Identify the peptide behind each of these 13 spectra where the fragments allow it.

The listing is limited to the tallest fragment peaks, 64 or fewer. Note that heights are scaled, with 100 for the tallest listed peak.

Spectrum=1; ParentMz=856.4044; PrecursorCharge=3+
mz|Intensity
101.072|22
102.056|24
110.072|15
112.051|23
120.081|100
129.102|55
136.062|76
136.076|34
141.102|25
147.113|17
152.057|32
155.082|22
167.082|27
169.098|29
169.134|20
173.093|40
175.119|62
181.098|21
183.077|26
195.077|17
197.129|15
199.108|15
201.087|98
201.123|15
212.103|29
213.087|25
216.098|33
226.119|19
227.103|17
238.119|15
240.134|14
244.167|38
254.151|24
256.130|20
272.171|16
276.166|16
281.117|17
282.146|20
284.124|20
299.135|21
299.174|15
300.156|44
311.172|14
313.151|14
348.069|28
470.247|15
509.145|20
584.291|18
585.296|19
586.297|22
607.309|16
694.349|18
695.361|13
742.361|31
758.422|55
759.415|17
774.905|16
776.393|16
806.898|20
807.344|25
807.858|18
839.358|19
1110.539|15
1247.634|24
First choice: EAVLANTQAGSSQTAS[Phospho]LNGTNGTHR via the M+2 peak
Posterior probability: 0.40
Other possibilities: EAVLANTQAGSSQT[Phospho]ASLNGTNGTHR via the M+2 peak (0.15); EAVLANTQAGSS[Phospho]QTASLNGTNGTHR via the M+2 peak (0.10); EAVLANTQAGS[Phospho]SQTASLNGTNGTHR via the M+2 peak (0.05)
The doubt is over which residue is modified.
Peak labels under the best match: {"b(2)": 201.087, "y(1)": 175.119, "b(3)": 300.156, "a(2)": 173.093, "int(AGS)": 216.098, "y(7)": 742.361, "b(2)-H2O": 183.077, "a(1)": 102.056, "imm Q": 101.072, "y(5) 13C2": 586.297, "b(3)-H2O": 282.146, "y(5) 13C": 585.296, "y(5)": 584.291, "int(LAN)": 299.174, "y(4)": 470.247, "imm H": 110.072}

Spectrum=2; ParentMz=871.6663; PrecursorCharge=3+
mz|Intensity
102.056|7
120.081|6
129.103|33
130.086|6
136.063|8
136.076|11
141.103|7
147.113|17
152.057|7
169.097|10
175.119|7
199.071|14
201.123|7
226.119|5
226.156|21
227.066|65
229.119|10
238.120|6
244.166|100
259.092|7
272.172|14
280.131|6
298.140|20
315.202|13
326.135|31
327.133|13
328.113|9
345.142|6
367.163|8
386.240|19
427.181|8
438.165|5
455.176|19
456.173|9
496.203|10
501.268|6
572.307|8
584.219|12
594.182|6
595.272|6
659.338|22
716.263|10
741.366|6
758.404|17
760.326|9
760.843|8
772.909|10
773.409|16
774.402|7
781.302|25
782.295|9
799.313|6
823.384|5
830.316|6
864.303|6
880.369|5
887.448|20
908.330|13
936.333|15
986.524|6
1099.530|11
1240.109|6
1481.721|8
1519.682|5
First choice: S[Phospho]DVEENT[Phospho]VPAS[Phospho]EEVEVSADAAPK
Posterior probability: 0.75
Peak labels: {"y(2)": 244.166, "y(1)-H2O": 129.103, "y(7)": 659.338, "y(2)-H2O": 226.156, "y(9)": 887.448, "y(4)": 386.240, "y(8)": 758.404, "y(1)": 147.113, "b(8)-H3PO4": 936.333, "y(3)": 315.202, "y(15)-H3PO4": 1481.721, "y(6)": 572.307, "imm E": 102.056, "y(10)": 986.524, "int(PAS[Phospho]EE)": 594.182, "y(1)-NH3": 130.086, "int(SADA)": 345.142, "y(5)": 501.268}

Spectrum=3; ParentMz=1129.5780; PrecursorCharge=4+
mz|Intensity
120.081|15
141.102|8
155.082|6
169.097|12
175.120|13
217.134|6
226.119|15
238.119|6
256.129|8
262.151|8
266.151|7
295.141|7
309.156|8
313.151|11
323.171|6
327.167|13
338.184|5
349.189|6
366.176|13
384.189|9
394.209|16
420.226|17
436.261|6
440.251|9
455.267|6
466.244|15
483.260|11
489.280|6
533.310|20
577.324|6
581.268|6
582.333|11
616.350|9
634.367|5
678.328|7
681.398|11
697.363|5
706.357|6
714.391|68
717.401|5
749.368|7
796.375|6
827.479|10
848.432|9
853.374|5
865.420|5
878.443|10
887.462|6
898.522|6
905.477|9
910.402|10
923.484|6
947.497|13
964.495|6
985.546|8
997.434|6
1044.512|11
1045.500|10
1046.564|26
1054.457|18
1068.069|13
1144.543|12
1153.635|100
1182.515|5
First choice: none found

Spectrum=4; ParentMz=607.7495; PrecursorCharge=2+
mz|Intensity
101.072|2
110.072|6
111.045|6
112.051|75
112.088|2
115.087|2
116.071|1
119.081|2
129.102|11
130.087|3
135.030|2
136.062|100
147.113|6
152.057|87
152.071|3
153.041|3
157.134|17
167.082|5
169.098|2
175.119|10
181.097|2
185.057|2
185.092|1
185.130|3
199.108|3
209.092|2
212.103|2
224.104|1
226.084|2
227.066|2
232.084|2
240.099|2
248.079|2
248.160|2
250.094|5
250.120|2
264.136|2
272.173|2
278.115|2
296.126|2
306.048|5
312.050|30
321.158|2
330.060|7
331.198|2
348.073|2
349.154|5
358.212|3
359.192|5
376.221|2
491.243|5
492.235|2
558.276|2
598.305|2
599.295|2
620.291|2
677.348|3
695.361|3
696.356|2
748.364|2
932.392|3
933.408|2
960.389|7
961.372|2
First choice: ALS[Phospho]DQEDQTK
Posterior probability: 0.90
Protein match: AMP-activated protein kinase glycogen-binding domain-containing protein (NCU06247, Q7SBR0)
Organism: Neurospora crassa
Peak labels: {"a(2)": 157.134, "y(1)-H2O": 129.102, "y(1)": 147.113, "y(4)": 491.243, "y(3)-NH3": 359.192, "y(3)-H2O": 358.212, "y(8)-H3PO4": 932.392, "b(2)": 185.130, "y(1)-NH3": 130.087, "y(2)": 248.160, "y(5)": 620.291, "imm Q": 101.072, "y(3)": 376.221}

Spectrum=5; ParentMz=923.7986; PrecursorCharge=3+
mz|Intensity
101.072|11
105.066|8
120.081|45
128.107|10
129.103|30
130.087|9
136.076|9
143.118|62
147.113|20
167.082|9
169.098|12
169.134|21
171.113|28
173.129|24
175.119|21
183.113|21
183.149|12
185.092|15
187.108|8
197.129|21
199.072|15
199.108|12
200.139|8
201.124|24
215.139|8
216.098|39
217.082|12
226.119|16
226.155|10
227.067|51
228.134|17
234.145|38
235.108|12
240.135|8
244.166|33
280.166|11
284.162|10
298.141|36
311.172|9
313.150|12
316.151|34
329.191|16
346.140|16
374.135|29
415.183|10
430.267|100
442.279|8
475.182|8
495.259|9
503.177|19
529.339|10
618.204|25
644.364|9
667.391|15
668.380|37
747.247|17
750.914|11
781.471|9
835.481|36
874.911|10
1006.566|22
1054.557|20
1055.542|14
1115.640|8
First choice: SQIDTPSETPLPSGAVT[Phospho]PQLPELGPR via the M+2 peak
Posterior probability: 0.60
Peak labels: {"b(2)": 216.098, "y(6)": 668.380, "y(9)": 1006.566, "y(1)": 175.119, "y(3)": 329.191, "b(2)-NH3": 199.072, "imm Q": 101.072, "y(15)-H3PO4++": 750.914, "y(7)": 781.471, "b(3)-H2O": 311.172, "y(4)": 442.279}

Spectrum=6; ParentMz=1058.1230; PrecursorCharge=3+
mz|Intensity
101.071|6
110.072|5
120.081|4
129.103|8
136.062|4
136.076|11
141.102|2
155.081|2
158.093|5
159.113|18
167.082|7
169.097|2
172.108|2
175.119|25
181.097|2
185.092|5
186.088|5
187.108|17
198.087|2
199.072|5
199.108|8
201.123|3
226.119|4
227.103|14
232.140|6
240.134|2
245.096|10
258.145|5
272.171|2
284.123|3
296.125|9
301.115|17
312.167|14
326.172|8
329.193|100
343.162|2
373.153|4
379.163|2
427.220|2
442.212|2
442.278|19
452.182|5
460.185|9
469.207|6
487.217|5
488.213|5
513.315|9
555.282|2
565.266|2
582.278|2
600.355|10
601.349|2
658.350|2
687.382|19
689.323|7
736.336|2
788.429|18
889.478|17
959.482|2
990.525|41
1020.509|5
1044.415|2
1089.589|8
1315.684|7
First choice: SVANDLNGNDAVS[Phospho]YSTS[Phospho]PEVTTTSSALPGR via the M+2 peak
Posterior probability: 0.30
Other possibilities: SVANDLNGNDAVSYS[Phospho]TS[Phospho]PEVTTTSSALPGR via the M+2 peak (0.25); SVANDLNGNDAVSYST[Phospho]S[Phospho]PEVTTTSSALPGR via the M+2 peak (0.10); SVANDLNGNDAVSY[Phospho]STS[Phospho]PEVTTTSSALPGR via the M+2 peak (0.05)
The doubt is over which residue is modified.
Peak labels under the best match: {"y(3)": 329.193, "y(10)": 990.525, "y(1)": 175.119, "y(7)": 687.382, "y(4)": 442.278, "y(8)": 788.429, "a(2)": 159.113, "int(AND)": 301.115, "b(2)": 187.108, "y(9)": 889.478, "int(PE)": 227.103, "y(3)-NH3": 312.167, "imm Y": 136.076, "y(6)": 600.355, "y(5)": 513.315, "int(PEV)": 326.172, "int(PE-CO)": 199.108, "y(11)": 1089.589, "y(13)": 1315.684, "y(2)": 232.140, "b(5)-H2O": 469.207, "int(AN)": 186.088, "b(5)": 487.217, "b(3)": 258.145, "y(1)-NH3": 158.093, "int(VT)": 201.123, "int(PEVT)": 427.220, "y(13)++": 658.350, "b(2)-H2O": 169.097, "int(PG)": 155.081, "b(3)-H2O": 240.134, "int(NDL)": 343.162}

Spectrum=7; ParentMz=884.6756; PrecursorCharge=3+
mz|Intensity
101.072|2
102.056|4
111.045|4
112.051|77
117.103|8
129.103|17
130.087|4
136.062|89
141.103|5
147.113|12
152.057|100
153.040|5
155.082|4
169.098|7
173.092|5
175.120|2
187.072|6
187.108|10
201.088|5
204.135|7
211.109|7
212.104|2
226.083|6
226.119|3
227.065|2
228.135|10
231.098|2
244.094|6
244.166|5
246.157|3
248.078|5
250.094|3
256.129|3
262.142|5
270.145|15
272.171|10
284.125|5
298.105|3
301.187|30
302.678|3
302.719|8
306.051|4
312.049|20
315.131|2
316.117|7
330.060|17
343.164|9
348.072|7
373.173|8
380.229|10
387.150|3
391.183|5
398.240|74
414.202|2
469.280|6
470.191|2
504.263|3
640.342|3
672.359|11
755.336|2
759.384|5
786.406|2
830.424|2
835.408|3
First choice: VQDAEATETVSDADDT[Phospho]DS[Phospho]GNAPPGK via the M+2 peak
Posterior probability: 0.25
Other possibilities: VQDAEATETVS[Phospho]DADDTDS[Phospho]GNAPPGK via the M+2 peak (0.15); VQDAEAT[Phospho]ETVSDADDTDS[Phospho]GNAPPGK via the M+2 peak (0.15); VQDAEATET[Phospho]VSDADDTDS[Phospho]GNAPPGK via the M+2 peak (0.10)
The doubt is over which residue is modified.
Peak labels under the best match: {"y(4)": 398.240, "y(3)": 301.187, "y(1)-H2O": 129.103, "y(1)": 147.113, "b(2)": 228.135, "y(4)-H2O": 380.229, "y(2)-NH3": 187.108, "b(3)": 343.164, "int(AEAT)": 373.173, "y(2)": 204.135, "b(2)-NH3": 211.109, "int(DAE)": 316.117, "y(5)": 469.280, "y(1)-NH3": 130.087, "imm E": 102.056, "y(7)": 640.342, "int(DAE-H2O)": 298.105, "int(DAEA)": 387.150, "int(QDA)": 315.131, "imm Q": 101.072, "b(4)": 414.202}

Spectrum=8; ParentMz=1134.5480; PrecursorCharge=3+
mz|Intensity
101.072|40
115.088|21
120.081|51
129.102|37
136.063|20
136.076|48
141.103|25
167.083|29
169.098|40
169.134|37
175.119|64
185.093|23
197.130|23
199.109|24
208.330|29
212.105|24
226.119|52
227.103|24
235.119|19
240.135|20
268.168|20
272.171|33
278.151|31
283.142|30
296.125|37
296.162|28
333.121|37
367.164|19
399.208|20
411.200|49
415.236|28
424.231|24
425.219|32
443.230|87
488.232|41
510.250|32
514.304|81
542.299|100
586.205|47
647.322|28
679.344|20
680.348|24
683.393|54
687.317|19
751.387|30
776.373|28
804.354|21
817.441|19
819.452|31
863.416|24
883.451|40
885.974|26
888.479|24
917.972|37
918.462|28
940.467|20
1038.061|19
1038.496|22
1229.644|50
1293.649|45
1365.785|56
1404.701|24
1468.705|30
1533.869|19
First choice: IGLGGGSGHGRAQSATTSGPNGVSGLPRPGS[Phospho]GM[Oxidation]GLR via the M+2 peak
Posterior probability: 0.10
Other possibilities: IGLGGGS[Phospho]GHGRAQSATTSGPNGVSGLPRPGSGM[Oxidation]GLR via the M+2 peak (0.10); IGLGGGSGHGRAQS[Phospho]ATTSGPNGVSGLPRPGSGM[Oxidation]GLR via the M+2 peak (0.05); IGLGGGSGHGRAQSATTSGPNGVS[Phospho]GLPRPGSGM[Oxidation]GLR via the M+2 peak (0.05)
The doubt is over which residue is modified.
Peak labels under the best match: {"b(7)": 542.299, "y(1)": 175.119, "imm Q": 101.072, "y(12)++": 647.322, "y(21)-H2O++": 1038.496}

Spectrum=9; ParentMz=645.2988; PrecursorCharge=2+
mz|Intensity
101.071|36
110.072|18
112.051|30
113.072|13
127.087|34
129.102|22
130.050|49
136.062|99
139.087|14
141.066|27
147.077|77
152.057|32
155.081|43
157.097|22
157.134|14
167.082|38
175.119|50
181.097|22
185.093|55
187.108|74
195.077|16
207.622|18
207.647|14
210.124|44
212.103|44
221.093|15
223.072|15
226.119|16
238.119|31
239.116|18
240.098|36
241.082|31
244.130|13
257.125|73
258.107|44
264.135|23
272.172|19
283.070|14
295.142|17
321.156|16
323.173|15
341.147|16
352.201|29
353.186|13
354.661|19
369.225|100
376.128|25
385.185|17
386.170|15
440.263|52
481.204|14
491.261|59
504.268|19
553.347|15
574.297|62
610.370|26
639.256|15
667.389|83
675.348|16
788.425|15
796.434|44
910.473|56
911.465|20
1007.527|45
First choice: TT[Phospho]PNEGGLAPPR
Posterior probability: 0.80
Other possibilities: T[Phospho]TPNEGGLAPPR (0.20)
The doubt is over which residue is modified.
Protein match: Eukaryotic translation initiation factor 2A (NCU06099, Q7S5I8)
Organism: Neurospora crassa
Peak labels under the best match: {"y(3)": 369.225, "y(7)": 667.389, "y(9)": 910.473, "b(2)-H3PO4": 185.093, "y(4)": 440.263, "y(1)": 175.119, "y(10)": 1007.527, "y(8)": 796.434, "y(3)-NH3": 352.201, "y(6)": 610.370, "y(2)": 272.172, "y(10)++": 504.268, "int(PNE)": 341.147, "y(5)": 553.347, "b(2)": 283.070}

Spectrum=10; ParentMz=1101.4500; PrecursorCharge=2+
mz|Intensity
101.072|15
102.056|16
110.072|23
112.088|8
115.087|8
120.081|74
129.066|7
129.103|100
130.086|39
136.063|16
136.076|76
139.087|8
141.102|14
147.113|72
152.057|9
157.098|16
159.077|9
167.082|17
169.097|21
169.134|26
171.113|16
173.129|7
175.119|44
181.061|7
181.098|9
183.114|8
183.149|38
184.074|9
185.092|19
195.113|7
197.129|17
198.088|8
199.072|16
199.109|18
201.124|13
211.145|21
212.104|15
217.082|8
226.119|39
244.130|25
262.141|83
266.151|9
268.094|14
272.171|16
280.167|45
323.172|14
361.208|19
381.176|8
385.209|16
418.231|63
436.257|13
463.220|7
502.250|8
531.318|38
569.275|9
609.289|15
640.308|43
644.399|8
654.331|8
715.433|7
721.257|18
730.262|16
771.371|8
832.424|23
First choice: S[Phospho]SSS[Phospho]GDEGDLDLYAILGVDK via the M+1 peak
Posterior probability: 0.25
Other possibilities: S[Phospho]SS[Phospho]SGDEGDLDLYAILGVDK via the M+1 peak (0.20); S[Phospho]S[Phospho]SSGDEGDLDLYAILGVDK via the M+1 peak (0.15); SS[Phospho]SS[Phospho]GDEGDLDLYAILGVDK via the M+1 peak (0.05)
The doubt is over which residue is modified.
Peak labels under the best match: {"y(1)-H2O": 129.103, "y(2)": 262.141, "imm Y": 136.076, "y(1)": 147.113, "y(4)": 418.231, "y(1)-NH3": 130.086, "y(5)": 531.318, "y(2)-H2O": 244.130, "y(3)": 361.208, "int(LGVD)": 385.209, "imm E": 102.056, "y(6)": 644.399, "y(7)": 715.433, "int(DLYA)": 463.220}

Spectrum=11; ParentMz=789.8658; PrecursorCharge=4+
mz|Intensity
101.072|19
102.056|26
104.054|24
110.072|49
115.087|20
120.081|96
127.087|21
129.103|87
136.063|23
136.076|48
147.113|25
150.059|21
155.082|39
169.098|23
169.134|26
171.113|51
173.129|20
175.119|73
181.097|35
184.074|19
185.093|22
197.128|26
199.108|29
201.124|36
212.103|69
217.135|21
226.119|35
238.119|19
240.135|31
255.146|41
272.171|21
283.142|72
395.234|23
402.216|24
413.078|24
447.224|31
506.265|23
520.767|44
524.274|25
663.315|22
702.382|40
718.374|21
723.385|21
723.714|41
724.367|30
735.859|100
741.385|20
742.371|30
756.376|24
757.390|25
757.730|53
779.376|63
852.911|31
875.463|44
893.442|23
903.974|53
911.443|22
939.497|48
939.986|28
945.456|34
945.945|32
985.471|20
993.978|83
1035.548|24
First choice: QPTITAESTAAPGGAFSPFGEPS[Phospho]GSGSRAPSR via the M+1 peak
Posterior probability: 0.25
Other possibilities: QPTITAESTAAPGGAFSPFGEPSGSGS[Phospho]RAPSR via the M+1 peak (0.20); QPTITAESTAAPGGAFSPFGEPSGS[Phospho]GSRAPSR via the M+1 peak (0.20); QPTITAESTAAPGGAFSPFGEPSGSGSRAPS[Phospho]R via the M+1 peak (0.20)
The doubt is over which residue is modified.
Protein match: EF hand domain-containing protein (NCU09469, Q7SC12)
Organism: Neurospora crassa
Peak labels under the best match: {"y(15)-H3PO4++": 735.859, "imm F": 120.081, "y(21)-H3PO4++": 993.978, "y(1)": 175.119, "int(APGG)": 283.142, "int(PGG)": 212.103, "y(16)-H3PO4++": 779.376, "y(11)-H3PO4++": 520.767, "b(2)": 226.119, "y(20)-H3PO4++": 945.456, "int(AAP)": 240.135, "y(17)-H3PO4++": 852.911, "imm E": 102.056, "b(5)-NH3": 524.274, "b(9)-H2O": 911.443, "b(7)": 741.385, "a(1)": 101.072}

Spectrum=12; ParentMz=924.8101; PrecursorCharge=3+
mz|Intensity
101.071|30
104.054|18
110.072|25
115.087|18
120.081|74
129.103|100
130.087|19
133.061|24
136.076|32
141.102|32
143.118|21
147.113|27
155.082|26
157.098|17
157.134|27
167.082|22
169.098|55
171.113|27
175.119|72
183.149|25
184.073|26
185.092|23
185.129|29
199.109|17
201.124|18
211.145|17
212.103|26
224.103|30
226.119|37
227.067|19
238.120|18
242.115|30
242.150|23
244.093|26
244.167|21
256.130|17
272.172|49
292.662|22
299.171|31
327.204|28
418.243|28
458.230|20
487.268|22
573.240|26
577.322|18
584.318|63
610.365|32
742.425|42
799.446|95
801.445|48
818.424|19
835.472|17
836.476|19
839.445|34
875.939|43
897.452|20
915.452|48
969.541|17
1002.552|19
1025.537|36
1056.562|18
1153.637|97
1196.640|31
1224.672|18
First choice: AINPASFAS[Phospho]PTLGLQAPSGIGPGAVGVSR
Posterior probability: 0.65
Other possibilities: AINPAS[Phospho]FASPTLGLQAPSGIGPGAVGVSR (0.20); AINPASFASPT[Phospho]LGLQAPSGIGPGAVGVSR (0.05)
The doubt is over which residue is modified.
Protein match: PSP1 domain-containing protein (NCU01777, Q1K5Q2)
Organism: Neurospora crassa
Peak labels under the best match: {"y(13)": 1153.637, "y(9)": 799.446, "imm F": 120.081, "y(1)": 175.119, "y(8)": 742.425, "int(PGA)": 226.119, "b(3)": 299.171, "imm Q": 101.071, "int(PSG)": 242.115, "int(PSG-H2O)": 224.103, "b(2)": 185.129, "y(4)": 418.243, "int(AVGV)": 327.204, "a(2)": 157.134, "int(GPG)": 212.103, "int(PAS-H2O)": 238.120, "y(13)++": 577.322, "y(14)": 1224.672, "int(PAS)": 256.130, "y(11)": 969.541}

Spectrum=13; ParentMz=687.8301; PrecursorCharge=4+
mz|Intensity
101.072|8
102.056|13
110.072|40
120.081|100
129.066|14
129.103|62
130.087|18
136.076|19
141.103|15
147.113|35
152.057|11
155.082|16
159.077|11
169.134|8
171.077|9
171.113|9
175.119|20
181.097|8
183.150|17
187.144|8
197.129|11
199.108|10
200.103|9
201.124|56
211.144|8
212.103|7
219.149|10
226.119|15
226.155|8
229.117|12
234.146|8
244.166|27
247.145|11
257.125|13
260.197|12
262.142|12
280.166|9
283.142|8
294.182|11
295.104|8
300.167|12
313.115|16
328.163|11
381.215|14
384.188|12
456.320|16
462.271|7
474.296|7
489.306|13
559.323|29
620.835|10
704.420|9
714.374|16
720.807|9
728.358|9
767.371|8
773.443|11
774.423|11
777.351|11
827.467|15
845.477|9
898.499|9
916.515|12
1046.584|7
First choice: GDRDHSGTST[Phospho]PARPIPTFNTPSSLR via the M+1 peak
Posterior probability: 0.25
Other possibilities: GDRDHS[Phospho]GTSTPARPIPTFNTPSSLR via the M+1 peak (0.15); GDRDHSGTS[Phospho]TPARPIPTFNTPSSLR via the M+1 peak (0.10); GDRDHSGT[Phospho]STPARPIPTFNTPSSLR via the M+1 peak (0.05)
The doubt is over which residue is modified.
Peak labels under the best match: {"imm F": 120.081, "imm H": 110.072, "y(5)": 559.323, "y(1)": 175.119, "y(15)++": 827.467, "y(7)": 774.423, "y(5)++": 280.166, "y(4)": 462.271}

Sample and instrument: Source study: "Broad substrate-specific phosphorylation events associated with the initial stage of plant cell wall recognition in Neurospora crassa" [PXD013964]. In terms of species, the sample is from Neurospora crassa. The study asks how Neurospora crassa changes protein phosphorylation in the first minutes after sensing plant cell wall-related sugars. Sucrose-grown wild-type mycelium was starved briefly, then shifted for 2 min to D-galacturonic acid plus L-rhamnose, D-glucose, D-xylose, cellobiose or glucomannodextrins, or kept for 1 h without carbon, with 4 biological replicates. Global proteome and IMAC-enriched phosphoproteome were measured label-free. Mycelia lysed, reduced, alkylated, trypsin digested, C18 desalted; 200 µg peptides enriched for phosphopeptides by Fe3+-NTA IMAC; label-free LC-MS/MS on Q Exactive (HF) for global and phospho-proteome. Digest: trypsin.